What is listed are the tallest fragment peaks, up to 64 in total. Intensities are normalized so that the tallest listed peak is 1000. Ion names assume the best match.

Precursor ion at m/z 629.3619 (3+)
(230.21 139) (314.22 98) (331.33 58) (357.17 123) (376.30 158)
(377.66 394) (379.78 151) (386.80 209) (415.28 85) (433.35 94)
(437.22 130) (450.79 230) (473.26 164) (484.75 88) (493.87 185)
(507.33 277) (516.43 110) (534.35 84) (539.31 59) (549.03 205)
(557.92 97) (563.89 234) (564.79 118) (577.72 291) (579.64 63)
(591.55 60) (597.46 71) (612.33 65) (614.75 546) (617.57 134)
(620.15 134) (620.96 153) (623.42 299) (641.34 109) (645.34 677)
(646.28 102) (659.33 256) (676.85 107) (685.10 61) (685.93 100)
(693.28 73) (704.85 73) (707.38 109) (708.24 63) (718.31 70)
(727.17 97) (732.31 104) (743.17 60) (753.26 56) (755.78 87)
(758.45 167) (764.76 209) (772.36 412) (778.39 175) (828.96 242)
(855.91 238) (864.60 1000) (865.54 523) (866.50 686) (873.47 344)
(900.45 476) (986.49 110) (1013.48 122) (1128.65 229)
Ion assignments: y1 +K(tmt) (376.30) | y2 +G (433.35) | y3 +T (534.35) | y4 +E(-h2o) (645.34) | y5 +L (758.45) | y5++ (379.78) | y6 +D (873.47) | y6++ (437.22) | y7 +I (986.49) | y7++ (493.87) | y8++ +Q (557.92) | y9++ +I (614.75) | b4 (659.33) | b5 +I (772.36) | b6 +Q (900.45) | b6++ (450.79) | b7 +I (1013.48) | b7++ (507.33) | b8 +D (1128.65) | b10++ +LE(-h2o) (676.85) | b12++ +TG (755.78) | b4-H2O (641.34) | b9-H2O++ (612.33) | b11-H2O++ (718.31) | a2 or y2-H2O (415.28) | precursor-H2O+++ (623.42) | y4 isotope (646.28)
Candidates, best first:
#1 (tmt)-VNDTIQIDLE(-h2o)TGK(tmt) - 0.65
#2 (tmt)-VNDTIQIDLET(-h2o)GK(tmt) - 0.25
Protein match: Small ribosomal subunit protein eS4 (Rps4x, P62702)
Residues: 156-168
Taxon: Mus musculus

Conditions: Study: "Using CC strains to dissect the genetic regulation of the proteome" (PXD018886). Taxon: Mus musculus. Sample details: material: liver; strain: Collaborative Cross inbred strains (mixed); mixed: 10 Collaborative Cross mice of both sexes plus pooled reference channel. Cleavage enzyme: trypsin. Tandem mass spectra were obtained on Orbitrap Fusion Lumos by means of CID fragmentation. Fragment tolerance: 0.5 m/z.